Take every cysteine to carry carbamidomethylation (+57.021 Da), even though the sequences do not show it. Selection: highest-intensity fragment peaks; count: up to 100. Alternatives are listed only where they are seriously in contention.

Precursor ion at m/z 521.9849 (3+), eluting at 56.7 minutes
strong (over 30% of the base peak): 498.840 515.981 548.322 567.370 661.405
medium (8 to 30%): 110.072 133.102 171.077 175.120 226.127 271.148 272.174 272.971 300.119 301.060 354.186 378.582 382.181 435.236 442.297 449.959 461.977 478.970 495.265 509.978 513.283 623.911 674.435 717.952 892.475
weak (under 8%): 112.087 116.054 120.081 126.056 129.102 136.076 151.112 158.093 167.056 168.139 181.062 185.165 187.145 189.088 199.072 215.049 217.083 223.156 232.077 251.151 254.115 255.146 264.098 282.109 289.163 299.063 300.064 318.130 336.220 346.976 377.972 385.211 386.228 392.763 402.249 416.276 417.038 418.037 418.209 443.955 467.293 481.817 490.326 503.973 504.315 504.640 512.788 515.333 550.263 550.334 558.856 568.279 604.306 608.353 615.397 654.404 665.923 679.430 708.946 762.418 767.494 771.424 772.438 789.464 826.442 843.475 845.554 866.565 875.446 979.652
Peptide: ESTLHLVLRLRGGI [near certain]
PTMs: none | Error: +4.6 ppm | Intensity explained: 47% | Source protein: Ubiquitin-ribosomal protein eL40 fusion protein (UBA52, P62987) | Protein positions: 64-77 | Species: Homo sapiens | Order taken from the database: R11-I14
Peak annotations: y4 402.249, y5 515.333, y6++ 336.220, y7++ 392.763, y8++ 442.297, y9++ 498.840, y10++ 567.370, y11++ 623.911, y11+++ 416.276, y12++ 674.435, y12+++ 449.959, y13++ 717.952, y13+++ 478.970, b2 217.083, b3 318.130, b5 568.279, y6-NH3 654.404, y7-NH3 767.494, y8-NH3 866.565, y9-NH3 979.652, y9-NH3++ 490.326, y10-NH3++ 558.856, y11-NH3++ 615.397, y12-NH3++ 665.923, y13-H2O++ 708.946, b2-H2O 199.072, b3-H2O 300.119, b5-H2O 550.263, b7-H2O 762.418, a2 189.088, prec-H2O+++ 515.981, LH-CO internal 223.156, LH internal 251.151, immonium H 110.072, immonium R-NH3 112.087

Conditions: The sample was sourced from Homo sapiens. Fragmentation by HCD.